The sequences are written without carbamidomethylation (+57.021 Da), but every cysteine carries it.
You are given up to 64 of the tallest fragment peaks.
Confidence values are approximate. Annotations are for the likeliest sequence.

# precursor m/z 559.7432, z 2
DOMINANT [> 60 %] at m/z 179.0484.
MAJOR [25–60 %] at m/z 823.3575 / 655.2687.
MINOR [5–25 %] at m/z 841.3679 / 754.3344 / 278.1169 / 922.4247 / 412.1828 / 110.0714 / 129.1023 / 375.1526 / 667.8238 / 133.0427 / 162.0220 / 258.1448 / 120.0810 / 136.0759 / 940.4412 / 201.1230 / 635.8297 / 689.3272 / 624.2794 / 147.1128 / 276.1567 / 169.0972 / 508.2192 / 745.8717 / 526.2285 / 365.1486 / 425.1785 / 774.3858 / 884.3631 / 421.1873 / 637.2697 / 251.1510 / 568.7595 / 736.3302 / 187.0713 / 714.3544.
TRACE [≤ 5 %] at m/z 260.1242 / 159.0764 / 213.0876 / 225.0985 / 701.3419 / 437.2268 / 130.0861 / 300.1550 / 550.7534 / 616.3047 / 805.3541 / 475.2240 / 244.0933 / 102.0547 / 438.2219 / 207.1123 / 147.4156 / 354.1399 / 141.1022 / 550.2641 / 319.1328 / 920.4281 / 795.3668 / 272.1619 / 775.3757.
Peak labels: 179.0484 y1; 823.3575 b8-18; 655.2687 b6; 841.3679 b8; 754.3344 b7; 278.1169 y2; 922.4247 b9-18; 412.1828 b8-18(2+); 110.0714 immonium H; 133.0427 immonium C(cam); 940.4412 b9; 508.2192 b5-18; 526.2285 b5; 365.1486 y3; 425.1785 b4; 421.1873 b8(2+); 736.3302 b7-18; 225.0985 b2; 102.0547 immonium E; 354.1399 b3; 319.1328 b6-18(2+)
Peptide call: HSEATEVSVC (high, 99%)
Modifications: only the fixed ones; Elemental formula: C44H71N13O19S; Calculated monoisotopic mass: 1117.4710 Da; Intensity explained: 60%; Bond coverage: 8 of 9

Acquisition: Sample details: run type: standard; material: synthetic tryptic peptide pool. Acquisition details: instrument Orbitrap Fusion ETD, fragmentation HCD. These are synthetic peptides, not a digest.